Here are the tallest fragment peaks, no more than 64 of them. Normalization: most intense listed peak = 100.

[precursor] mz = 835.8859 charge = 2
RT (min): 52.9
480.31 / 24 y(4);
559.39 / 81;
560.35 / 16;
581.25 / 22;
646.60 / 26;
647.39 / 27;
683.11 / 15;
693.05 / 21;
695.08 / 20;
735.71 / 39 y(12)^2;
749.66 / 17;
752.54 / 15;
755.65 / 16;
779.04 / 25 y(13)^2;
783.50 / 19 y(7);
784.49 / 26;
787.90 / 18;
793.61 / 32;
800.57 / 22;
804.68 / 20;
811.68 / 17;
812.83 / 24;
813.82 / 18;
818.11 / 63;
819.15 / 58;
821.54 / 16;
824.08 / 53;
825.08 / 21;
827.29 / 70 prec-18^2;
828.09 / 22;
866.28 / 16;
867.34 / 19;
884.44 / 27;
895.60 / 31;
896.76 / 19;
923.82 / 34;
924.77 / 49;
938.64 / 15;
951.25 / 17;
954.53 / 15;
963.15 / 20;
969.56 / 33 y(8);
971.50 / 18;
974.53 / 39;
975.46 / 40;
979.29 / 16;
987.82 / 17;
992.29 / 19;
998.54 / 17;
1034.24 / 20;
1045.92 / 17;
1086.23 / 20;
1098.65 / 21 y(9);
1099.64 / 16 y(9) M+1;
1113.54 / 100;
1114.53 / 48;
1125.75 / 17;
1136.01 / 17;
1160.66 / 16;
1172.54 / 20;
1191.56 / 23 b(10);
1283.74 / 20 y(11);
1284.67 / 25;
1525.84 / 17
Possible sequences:
1) NSWGKEWGMDGYIK (fairly confident, 90%)
Modifications: none; Error: +0.8 ppm; Explained intensity: 17%; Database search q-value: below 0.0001; Protein: Procathepsin L (Ctsl, P07154); Location: 300-313; Observed mass: 1669.757 Da; Order not fixed by the main ion series: G4-K5, G8-D10, G11-K14

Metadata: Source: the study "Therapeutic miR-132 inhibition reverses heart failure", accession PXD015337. organism=Rattus norvegicus. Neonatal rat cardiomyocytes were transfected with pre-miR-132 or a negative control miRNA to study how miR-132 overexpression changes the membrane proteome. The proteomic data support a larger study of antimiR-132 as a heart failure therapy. The sample: material: neonatal rat cardiomyocytes, membrane protein fraction. The peptides result from digestion with trypsin. Instrument for these spectra: Orbitrap Fusion Lumos. Low-resolution MS/MS; allow 0.5 m/z on fragment masses.